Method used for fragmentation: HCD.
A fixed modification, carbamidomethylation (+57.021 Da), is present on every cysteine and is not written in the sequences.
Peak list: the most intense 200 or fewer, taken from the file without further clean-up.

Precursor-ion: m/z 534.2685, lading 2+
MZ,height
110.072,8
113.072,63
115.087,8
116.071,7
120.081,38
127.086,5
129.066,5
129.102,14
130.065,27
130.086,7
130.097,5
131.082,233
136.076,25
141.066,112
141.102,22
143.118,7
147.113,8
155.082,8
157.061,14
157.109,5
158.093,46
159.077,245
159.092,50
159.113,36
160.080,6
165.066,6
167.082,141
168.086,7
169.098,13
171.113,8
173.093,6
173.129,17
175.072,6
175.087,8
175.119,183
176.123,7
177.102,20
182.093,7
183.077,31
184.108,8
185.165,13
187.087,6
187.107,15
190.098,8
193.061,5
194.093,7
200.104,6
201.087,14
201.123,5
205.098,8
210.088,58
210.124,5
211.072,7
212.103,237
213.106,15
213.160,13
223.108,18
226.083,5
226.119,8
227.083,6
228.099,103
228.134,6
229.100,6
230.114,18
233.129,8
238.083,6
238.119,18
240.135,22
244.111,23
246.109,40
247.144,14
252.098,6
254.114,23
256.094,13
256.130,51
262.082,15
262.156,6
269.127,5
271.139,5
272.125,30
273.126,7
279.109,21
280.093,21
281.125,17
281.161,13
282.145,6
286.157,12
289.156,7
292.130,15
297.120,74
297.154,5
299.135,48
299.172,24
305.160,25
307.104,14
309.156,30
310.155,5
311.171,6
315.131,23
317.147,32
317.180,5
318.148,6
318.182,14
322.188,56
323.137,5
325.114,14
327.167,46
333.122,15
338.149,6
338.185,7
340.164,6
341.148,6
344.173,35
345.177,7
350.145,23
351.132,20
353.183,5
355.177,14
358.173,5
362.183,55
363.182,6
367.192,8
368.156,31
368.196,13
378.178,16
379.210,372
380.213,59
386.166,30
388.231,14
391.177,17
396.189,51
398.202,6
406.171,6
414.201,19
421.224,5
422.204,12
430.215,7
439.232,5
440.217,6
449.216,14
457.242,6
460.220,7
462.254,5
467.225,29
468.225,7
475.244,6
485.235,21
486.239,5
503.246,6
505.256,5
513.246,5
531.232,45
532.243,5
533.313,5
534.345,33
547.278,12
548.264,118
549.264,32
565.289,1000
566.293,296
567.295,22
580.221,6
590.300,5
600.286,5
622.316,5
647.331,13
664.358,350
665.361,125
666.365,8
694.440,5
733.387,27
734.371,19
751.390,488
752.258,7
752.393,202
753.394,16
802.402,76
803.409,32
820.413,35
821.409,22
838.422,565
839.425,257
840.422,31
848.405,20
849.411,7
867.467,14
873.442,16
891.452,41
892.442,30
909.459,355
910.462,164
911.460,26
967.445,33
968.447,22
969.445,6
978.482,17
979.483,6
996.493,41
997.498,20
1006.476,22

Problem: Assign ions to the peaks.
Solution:
120.081 → immonium F
131.082 → a2
141.066 → b2-H2O
157.061 → int. SS-H2O
157.109 → y1-H2O
158.093 → y1-NH3
159.077 → b2
159.092 → immonium W
159.113 → int. SV-CO
160.080 → b2 isotope
169.098 → int. SV-H2O
175.072 → int. SS
175.119 → y1
176.123 → y1 isotope
177.102 → int. GF-CO
187.107 → int. SV
205.098 → int. GF
212.103 → b3-H2O
213.106 → b3-H2O isotope
228.099 → int. SAS-H2O
229.100 → int. SAS-H2O isotope
230.114 → b3
246.109 → int. SAS
286.157 → int. VW
299.135 → b4-H2O
305.160 → y2-NH3
317.147 → b4
318.148 → b4 isotope
322.188 → y2
345.177 → int. ASSV
362.183 → y3-NH3
367.192 → y6-H2O 2+
379.210 → y3
380.213 → y3 isotope
386.166 → b5-H2O
391.177 → int. WGF
460.220 → int. SSVW
485.235 → b6-H2O
486.239 → b6-H2O isotope
503.246 → b6
547.278 → y4-H2O
548.264 → y4-NH3
549.264 → y4-NH3 isotope
565.289 → y4
566.293 → y4 isotope
567.295 → y4 2nd isotope
647.331 → y5-NH3
664.358 → y5
665.361 → y5 isotope
666.365 → y5 2nd isotope
734.371 → y6-NH3
751.390 → y6
752.393 → y6 isotope
753.394 → y6 2nd isotope
820.413 → y7-H2O
821.409 → y7-H2O isotope
838.422 → y7
839.425 → y7 isotope
840.422 → y7 2nd isotope
891.452 → y8-H2O
909.459 → y8
910.462 → y8 isotope
911.460 → y8 2nd isotope
978.482 → y9-H2O
979.483 → y9-H2O isotope
996.493 → y9
997.498 → y9 isotope

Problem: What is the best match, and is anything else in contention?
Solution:
1) ASASSVWGFR, 0.99

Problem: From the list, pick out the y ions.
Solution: y1, y2, y3, y4, y5, y6, y7, y8 and y9.

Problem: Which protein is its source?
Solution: Interleukin-27 receptor subunit alpha (IL27RA, Q6UWB1), residues 402 to 411.

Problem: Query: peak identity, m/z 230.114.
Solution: That peak, m/z 230.114, is b3: the first 3 residues (ASA), charge 1+.

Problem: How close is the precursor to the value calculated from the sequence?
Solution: Computed m/z 534.2671, giving +2.7 ppm error.